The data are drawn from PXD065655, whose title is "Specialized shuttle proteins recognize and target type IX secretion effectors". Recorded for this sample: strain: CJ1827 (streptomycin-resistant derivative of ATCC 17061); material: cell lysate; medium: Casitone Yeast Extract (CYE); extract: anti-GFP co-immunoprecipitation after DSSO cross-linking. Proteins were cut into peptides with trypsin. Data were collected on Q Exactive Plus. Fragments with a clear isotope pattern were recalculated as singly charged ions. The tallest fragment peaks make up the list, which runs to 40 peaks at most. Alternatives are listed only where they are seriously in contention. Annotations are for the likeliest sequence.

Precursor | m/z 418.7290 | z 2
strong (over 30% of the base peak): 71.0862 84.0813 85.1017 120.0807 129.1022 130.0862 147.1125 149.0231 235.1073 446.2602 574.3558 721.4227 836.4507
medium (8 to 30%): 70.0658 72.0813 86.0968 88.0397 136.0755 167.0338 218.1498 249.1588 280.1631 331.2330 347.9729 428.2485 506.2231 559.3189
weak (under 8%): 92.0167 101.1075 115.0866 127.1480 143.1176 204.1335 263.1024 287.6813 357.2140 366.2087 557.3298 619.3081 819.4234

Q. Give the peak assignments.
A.
84.0813: immonium K-NH3
86.0968: immonium L/I
88.0397: a1
101.1075: immonium K
120.0807: immonium F
129.1022: y1-H2O
130.0862: y1-NH3
147.1125: y1
218.1498: y2
235.1073: a2
263.1024: b2
287.6813: y5^2
331.2330: y3
357.2140: internal-KDL
428.2485: y4-H2O
446.2602: y4
506.2231: b4
557.3298: y5-NH3
574.3558: y5
619.3081: b5
721.4227: y6
836.4507: p

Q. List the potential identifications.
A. DFKDLAK (prob. 99%)

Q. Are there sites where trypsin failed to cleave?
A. 1 in total, after K3.

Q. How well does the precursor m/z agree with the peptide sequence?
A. From the calculated m/z, 418.7293, an error of -0.6 ppm follows.